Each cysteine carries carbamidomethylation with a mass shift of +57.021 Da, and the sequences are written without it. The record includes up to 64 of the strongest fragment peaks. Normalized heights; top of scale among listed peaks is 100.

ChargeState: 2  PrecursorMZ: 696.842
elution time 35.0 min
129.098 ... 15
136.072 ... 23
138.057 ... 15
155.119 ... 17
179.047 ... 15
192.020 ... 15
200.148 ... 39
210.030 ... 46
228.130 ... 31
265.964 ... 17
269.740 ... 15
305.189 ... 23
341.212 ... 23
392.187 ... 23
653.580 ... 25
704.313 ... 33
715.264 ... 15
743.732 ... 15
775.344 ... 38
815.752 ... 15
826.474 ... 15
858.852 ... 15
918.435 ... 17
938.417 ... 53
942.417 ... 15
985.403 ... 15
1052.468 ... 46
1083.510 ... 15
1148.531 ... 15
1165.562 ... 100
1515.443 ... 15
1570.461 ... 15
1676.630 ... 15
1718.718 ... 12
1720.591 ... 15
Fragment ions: 704.313 = y6; 775.344 = y7 +A; 938.417 = y8 +Y; 1052.468 = y9 +N; 1165.562 = y10 +L; 228.130 = b2 +NI; 341.212 = b3 +L; 1148.531 = y10-NH3; 136.072 = Y immonium
Hits:
#1 NILNYADENAQK | probable, 90%
Molecular formula: C59H93N17O22; Theoretical neutral mass: 1391.6681 Da; Explained intensity: 43%; Bonds covered: 5 of 11; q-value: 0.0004; Observed mass: 1391.669 Da; Residues whose order the peaks leave open: N1-I2, D7-K12

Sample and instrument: Digest: trypsin.